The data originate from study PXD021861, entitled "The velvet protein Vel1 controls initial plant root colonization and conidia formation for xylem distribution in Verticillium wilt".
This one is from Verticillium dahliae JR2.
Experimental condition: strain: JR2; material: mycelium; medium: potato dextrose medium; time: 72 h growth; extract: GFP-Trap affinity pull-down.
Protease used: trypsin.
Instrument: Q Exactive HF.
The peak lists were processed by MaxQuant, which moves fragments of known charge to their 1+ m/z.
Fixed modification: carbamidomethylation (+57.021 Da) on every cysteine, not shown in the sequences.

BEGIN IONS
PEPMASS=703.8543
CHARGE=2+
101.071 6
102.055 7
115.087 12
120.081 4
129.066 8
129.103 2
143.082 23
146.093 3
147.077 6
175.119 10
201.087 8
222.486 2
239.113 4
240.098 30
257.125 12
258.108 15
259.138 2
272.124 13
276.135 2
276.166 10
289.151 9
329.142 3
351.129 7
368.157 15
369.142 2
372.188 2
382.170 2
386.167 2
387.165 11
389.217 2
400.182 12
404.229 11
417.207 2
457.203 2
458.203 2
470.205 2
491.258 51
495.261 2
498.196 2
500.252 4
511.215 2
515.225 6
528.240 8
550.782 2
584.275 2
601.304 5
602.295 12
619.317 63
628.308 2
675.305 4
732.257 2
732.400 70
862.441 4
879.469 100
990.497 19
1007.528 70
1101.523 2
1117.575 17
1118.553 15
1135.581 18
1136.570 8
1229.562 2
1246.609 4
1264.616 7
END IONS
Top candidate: AAEQQFLQSQTR
How sure: 99%
Modified residues: none
Chemical formula: C59H95N19O21
Theoretical neutral mass: 1405.6950 Da
Mass error: -0.7 ppm
Explained intensity: 88%
Bonds covered: 10 of 11
Observed mass: 1405.694 Da
Identified fragments: imm. Q (101.071), imm. E (102.055), a(2) (115.087), imm. F (120.081), b(2) (143.082), y(1) (175.119), internal AE (201.087), internal EQ-H2O (240.098), internal QQ (257.125), internal EQ (258.108), y(2)-NH3 (259.138), b(3) (272.124), internal QF (276.135), y(2) (276.166), internal EQQ-H2O (368.157), a(4) (372.188), b(4)-H2O (382.170), internal EQQ (386.167), internal QFL (389.217), b(4) (400.182), y(3) (404.229), internal AEQQ (457.203), y(4) (491.258), y(8)-H2O(2+) (495.261), b(5)-NH3 (511.215), b(5) (528.240), y(5)-H2O (601.304), y(5)-NH3 (602.295), y(5) (619.317), b(6) (675.305), y(6) (732.400), y(7)-NH3 (862.441), y(7) (879.469), y(8)-NH3 (990.497), y(8) (1007.528), y(9)-H2O (1117.575), y(9)-NH3 (1118.553), y(9) (1135.581), y(10)-H2O (1246.609), y(10) (1264.616)